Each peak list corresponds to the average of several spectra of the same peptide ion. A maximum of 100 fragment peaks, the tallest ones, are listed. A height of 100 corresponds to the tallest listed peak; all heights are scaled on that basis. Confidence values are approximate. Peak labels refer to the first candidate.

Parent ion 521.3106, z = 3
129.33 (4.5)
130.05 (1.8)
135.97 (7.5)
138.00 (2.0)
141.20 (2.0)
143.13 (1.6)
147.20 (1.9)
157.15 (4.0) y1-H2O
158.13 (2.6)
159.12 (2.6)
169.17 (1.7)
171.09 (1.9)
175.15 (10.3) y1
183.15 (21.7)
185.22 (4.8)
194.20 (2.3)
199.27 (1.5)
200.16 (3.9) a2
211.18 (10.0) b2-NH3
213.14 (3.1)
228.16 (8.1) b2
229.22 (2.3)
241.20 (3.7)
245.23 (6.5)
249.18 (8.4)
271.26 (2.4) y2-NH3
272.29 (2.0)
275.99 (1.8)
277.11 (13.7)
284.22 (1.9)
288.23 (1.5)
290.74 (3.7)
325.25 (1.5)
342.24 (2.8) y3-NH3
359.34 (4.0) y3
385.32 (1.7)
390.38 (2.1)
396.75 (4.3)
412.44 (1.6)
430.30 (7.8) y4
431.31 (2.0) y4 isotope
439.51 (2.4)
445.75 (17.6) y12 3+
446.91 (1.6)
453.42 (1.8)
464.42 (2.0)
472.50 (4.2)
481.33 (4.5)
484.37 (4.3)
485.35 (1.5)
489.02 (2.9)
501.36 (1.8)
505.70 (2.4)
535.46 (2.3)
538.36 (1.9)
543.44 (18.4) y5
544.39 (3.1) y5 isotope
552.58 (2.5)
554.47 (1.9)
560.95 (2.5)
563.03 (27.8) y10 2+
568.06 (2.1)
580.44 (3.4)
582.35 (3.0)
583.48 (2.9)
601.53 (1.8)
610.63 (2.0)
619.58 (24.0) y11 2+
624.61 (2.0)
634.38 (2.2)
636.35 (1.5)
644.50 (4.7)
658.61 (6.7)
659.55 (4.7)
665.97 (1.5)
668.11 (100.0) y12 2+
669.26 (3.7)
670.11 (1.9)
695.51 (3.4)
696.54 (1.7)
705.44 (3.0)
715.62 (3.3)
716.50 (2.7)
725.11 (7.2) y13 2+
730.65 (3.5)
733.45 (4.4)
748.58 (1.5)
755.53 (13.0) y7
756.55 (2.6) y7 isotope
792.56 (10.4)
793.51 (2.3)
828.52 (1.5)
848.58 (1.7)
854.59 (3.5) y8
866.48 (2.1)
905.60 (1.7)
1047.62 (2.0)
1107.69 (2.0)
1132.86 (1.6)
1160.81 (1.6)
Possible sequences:
#1 LNPINRVPDLAALR: very high, 99%
Chemical formula: C69H120N22O19; Theoretical neutral mass: 1560.9100 Da; Share of listed intensity explained: 52%; Bond coverage: 10 of 13; Order taken from the database: N5-R6, P8-D9, A12-L13

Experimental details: The biological source of the sample is Zea mays. Fragmentation by HCD. Fragment m/z values are accurate only to about 0.5.